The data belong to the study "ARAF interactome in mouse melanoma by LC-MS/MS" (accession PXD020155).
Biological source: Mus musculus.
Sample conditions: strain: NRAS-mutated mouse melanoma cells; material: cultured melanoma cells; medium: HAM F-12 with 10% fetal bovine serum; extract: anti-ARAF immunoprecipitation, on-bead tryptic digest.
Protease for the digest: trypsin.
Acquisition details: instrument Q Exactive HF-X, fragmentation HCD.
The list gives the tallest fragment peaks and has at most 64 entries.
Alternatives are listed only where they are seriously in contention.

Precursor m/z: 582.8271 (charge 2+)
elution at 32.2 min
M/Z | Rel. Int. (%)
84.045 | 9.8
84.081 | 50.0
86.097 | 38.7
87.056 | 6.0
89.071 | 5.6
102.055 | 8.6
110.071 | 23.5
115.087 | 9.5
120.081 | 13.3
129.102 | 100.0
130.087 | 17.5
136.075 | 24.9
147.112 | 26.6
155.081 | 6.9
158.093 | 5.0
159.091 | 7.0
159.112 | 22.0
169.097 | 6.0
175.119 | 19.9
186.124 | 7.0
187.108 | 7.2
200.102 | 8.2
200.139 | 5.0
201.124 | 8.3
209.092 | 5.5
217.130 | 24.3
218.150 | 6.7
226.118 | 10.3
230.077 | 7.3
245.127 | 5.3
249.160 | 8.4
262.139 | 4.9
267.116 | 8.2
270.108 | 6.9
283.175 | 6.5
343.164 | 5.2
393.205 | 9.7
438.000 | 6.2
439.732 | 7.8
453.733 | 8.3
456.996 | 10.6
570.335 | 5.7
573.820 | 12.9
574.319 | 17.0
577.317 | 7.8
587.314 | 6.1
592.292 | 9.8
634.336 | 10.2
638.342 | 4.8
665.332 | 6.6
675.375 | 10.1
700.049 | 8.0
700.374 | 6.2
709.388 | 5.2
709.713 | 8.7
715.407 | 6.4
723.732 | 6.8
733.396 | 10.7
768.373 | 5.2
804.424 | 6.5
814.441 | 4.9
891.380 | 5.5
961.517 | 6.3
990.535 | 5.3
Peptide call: SVFRSVQVSR
Est. probability: 99%
Theoretical neutral mass: 1163.6411 Da
Mass error: -1.3 ppm
Intensity explained: 22%
Protein match: Phosphofurin acidic cluster sorting protein 1 (Pacs1, Q8K212)
Residues: 849-858
Taxon: Mus musculus
Residues whose order the peaks leave open: S1-V2, F3-R4, V6-Q7, V8-S9
Peak assignments: 84.045 = Q-NH3 immonium, 120.081 = F immonium, 158.093 = y(1)-NH3+, 159.112 = a(2)+, 169.097 = b(2)-H2O+, 175.119 = y(1)+, 187.108 = b(2)+, 245.127 = y(2)-NH3+, 570.335 = y(5)-H2O+, 573.820 = p-H2O++, 574.319 = p-NH3++, 577.317 = b(5)+, 675.375 = y(6)+, 804.424 = b(7)+, 814.441 = y(7)-NH3+, 961.517 = y(8)-NH3+, 990.535 = b(9)+